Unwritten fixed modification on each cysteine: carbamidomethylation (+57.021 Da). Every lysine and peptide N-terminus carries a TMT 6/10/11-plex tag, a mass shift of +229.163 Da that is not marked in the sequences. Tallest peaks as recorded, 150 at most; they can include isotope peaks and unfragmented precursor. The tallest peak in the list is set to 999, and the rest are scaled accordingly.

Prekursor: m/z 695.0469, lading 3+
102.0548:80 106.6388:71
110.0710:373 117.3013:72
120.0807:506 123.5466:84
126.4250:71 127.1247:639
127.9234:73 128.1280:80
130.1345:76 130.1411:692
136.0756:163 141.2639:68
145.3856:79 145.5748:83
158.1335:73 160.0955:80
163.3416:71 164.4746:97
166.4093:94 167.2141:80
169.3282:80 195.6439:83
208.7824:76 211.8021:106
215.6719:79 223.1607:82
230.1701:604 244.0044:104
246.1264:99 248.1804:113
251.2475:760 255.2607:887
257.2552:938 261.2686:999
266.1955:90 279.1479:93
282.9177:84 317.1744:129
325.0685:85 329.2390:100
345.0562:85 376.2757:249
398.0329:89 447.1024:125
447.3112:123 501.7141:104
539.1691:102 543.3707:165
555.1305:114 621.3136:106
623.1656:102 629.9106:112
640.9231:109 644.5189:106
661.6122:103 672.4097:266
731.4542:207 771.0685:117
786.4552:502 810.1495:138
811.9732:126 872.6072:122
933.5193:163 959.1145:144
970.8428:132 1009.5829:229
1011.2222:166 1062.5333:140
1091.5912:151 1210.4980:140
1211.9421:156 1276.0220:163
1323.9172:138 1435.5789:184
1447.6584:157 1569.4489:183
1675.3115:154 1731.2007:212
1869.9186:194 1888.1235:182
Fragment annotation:
- y1, 376.28
- y2, 447.31
- y5, 731.45
- b1, 329.24
- b3, 543.37
- b4, 672.41
- b5, 786.46
- b6, 933.52
- b8, 1091.59
- y8-NH3, 1062.53
- imm E, 102.05
- imm F, 120.08
- tag ion, 230.17
- reporter ion, 127.12
- reporter ion, 128.13
- reporter ion, 130.13
- reporter ion, 130.14
Peptide matches:
* VTLENFASTCLGNAK (prob. 0.99)
Formula: C85[13C]8H153N21[15N]2O28S; Error: +0.2 ppm; Explained intensity: 30%; Cleavages seen: 9 of 14

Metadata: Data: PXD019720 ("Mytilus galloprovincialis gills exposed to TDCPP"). Organism(s): Mytilus galloprovincialis. Sample details: run type: fraction series; material: gills; mixed conditions: control, solvent control (acetone) and TDCPP 10 µg/L at 7 and 28 days; extract: high pH reversed-phase peptide fraction; fraction: fraction 7. Digest: trypsin. Acquisition was done on LTQ Orbitrap Elite.